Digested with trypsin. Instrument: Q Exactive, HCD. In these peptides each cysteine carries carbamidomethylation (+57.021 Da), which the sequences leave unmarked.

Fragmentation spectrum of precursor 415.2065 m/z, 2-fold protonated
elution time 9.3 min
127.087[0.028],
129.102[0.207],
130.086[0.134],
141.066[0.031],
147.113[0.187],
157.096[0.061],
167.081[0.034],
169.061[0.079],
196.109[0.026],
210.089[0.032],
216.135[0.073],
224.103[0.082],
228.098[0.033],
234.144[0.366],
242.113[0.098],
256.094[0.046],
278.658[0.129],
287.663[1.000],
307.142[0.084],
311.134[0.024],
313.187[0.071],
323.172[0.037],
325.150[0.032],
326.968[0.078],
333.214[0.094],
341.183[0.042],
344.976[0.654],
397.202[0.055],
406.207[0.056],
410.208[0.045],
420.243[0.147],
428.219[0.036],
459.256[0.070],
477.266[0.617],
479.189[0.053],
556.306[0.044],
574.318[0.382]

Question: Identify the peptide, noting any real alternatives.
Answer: [Gln->pyro-Glu]-QGSPGSVSK (firm, 99%)

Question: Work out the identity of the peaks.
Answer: 129.102 y_1-H2O+, 130.086 y_1-NH3+, 141.066 a_2+, 147.113 y_1+, 169.061 b_2+, 216.135 y_2-H2O+, 224.103 int. GSP-H2O, 228.098 a_3+, 234.144 y_2+, 242.113 int. GSP, 256.094 b_3+, 278.658 y_6-H2O++, 287.663 y_6++, 333.214 y_3+, 341.183 int. PGSV, 406.207 precursor-H2O++, 420.243 y_4+, 459.256 y_5-H2O+, 477.266 y_5+, 479.189 b_6-H2O+, 556.306 y_6-H2O+, 574.318 y_6+

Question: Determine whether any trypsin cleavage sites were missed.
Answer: None present.

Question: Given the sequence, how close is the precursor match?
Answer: With a calculated m/z of 415.2061, the error comes to +0.8 ppm.

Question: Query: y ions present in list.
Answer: y1, y2, y3, y4, y5 and y6.

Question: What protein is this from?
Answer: Insulin-like growth factor 2 mRNA-binding protein 3 (IGF2BP3, O00425), residues 182 to 190.